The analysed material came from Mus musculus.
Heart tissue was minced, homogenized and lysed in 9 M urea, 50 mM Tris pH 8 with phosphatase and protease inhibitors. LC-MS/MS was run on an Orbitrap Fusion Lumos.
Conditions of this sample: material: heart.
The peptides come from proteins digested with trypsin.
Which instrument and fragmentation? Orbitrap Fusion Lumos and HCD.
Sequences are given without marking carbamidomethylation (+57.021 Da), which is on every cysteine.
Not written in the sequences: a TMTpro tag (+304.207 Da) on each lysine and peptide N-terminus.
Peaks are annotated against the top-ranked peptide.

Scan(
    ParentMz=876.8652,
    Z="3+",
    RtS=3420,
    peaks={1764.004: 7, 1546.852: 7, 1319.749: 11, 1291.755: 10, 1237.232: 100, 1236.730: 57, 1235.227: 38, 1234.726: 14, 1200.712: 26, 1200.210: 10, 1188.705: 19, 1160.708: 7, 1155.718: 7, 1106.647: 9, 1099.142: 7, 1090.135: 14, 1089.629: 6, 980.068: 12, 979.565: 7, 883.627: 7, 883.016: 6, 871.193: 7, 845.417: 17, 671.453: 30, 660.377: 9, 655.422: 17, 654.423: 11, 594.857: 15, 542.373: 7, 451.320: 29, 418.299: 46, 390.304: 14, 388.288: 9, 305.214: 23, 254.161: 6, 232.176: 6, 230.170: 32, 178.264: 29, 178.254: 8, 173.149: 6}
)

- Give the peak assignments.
  whole tag: 305.214
a1: 390.304
b1: 418.299
y1: 451.320
y4²⁺: 542.373
b8²⁺: 594.857
b3-NH3: 654.423
y6²⁺: 655.422
b9²⁺: 660.377
b3: 671.453
precursor-NH3³⁺: 871.193
y2: 883.627
y12²⁺: 979.565
y12²⁺ M+1: 980.068
b14²⁺: 1089.629
b14²⁺ M+1: 1090.135
a8: 1160.708
b8: 1188.705
a9: 1291.755
b9: 1319.749
y10: 1764.004

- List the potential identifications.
  #1 LPRPPPPEMPESLKK, probability 0.99